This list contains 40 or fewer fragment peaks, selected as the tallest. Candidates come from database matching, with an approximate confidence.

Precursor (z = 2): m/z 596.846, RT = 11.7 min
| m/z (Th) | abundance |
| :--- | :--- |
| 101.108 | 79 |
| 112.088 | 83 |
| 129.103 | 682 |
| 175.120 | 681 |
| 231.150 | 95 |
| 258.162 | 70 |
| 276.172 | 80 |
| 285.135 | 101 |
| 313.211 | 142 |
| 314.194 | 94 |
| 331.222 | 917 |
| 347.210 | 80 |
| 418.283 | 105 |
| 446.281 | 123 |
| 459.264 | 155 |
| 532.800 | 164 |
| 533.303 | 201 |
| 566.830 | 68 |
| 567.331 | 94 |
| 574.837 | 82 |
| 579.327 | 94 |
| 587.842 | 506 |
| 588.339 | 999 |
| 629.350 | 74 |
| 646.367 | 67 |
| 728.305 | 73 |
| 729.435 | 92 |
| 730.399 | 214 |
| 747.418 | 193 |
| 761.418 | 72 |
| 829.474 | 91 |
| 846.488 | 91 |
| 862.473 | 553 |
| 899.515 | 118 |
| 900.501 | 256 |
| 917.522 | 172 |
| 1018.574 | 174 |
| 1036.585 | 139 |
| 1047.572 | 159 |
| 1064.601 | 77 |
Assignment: KFAVTSIDRR
Confidence: confident, 99%
Also possible: -
Theoretical neutral mass: 1191.6724 Da
Intensity explained: 77%
Source protein: FMN-binding glutamate synthase family protein (C3Y92_08075, A0A4P6HPT4)
Residues: 503-512
Measured neutral mass: 1191.677 Da
Peak identities: prec-NH3++ (588.339) | y2+ (331.222) | y1+ (175.120) | b8+ (862.473) | prec-H2O++ (587.842) | y8-NH3+ (900.501) | y9++ M+1 (533.303) | y6+ (747.418) | b9+ (1018.574) | y8+ (917.522) | y9++ (532.800) | y9-NH3+ (1047.572) | y8++ (459.264) | y2-H2O+ (313.211) | b4+ (446.281) | y8-H2O+ (899.515) | a4+ (418.283) | y2-NH3+ (314.194) | b7-H2O+ (729.435) | y7+ (846.488) | Imm-R-NH3 (112.088) | b2+ (276.172) | b3+ (347.210) | a1+ (101.108) | y9+ (1064.601) | b2-H2O+ (258.162) | y5+ (646.367)

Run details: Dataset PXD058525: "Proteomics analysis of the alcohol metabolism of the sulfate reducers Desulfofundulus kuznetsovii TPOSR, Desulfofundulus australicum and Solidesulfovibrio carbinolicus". The sample was digested using trypsin. Tandem mass spectra were obtained on Orbitrap Exploris 480 by means of HCD fragmentation.